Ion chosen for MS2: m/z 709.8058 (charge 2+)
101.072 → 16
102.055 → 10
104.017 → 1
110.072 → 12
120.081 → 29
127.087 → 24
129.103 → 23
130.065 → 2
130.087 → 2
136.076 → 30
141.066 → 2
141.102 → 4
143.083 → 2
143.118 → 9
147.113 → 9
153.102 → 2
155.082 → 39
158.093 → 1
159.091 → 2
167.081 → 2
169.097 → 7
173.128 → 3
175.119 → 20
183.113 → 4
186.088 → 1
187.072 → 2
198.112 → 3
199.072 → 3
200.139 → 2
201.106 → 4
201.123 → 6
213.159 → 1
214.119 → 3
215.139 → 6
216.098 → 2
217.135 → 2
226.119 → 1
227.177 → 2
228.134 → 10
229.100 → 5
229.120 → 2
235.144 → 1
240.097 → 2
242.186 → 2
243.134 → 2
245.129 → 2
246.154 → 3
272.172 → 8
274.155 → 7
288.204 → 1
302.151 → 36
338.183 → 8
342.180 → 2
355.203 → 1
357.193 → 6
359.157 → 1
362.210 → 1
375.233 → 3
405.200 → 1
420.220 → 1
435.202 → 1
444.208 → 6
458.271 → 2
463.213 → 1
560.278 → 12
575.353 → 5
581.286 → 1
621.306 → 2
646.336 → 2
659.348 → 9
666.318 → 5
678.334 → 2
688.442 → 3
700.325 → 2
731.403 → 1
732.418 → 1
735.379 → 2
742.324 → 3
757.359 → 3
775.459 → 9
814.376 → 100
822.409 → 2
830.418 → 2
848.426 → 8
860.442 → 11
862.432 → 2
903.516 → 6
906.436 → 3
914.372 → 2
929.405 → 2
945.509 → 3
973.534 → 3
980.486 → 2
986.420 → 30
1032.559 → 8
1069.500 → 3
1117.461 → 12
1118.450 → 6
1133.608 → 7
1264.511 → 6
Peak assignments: y6 814.38 | b2 155.08 | b3 302.15 | imm Y 136.08 | y8 986.42 | imm F 120.08 | a2 127.09 | y1 175.12 | y9 1117.46 | imm E 102.06 | y2 338.18 | a3 274.16 | internal-PF 245.13 | internal-PF-28 217.14 | y7 929.41 | y1-17 158.09
Best candidate: GPFMGDPSYEYR
ID confidence: very high, 99%
Alternative assignments: none
Formula: C64H87N15O20S | Monoisotopic mass: 1417.5973 Da | Precursor mass error: -0.1 ppm | Matched intensity: 51% | Backbone bonds with an ion: 7 of 11 | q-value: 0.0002 | Source protein: Radial spoke head protein 9 homolog (Tb11.02.0140, Q386Q6) | Organism: Trypanosoma brucei

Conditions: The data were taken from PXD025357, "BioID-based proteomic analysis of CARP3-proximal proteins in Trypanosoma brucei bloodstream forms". The sample under study is from Trypanosoma brucei. Sample conditions: material: cells; time: bloodstream form. Cleaved with trypsin. For these measurements the instrument was Q Exactive. Peaks come from MaxQuant's processed lists, in which most multiply charged fragments are given as 1+.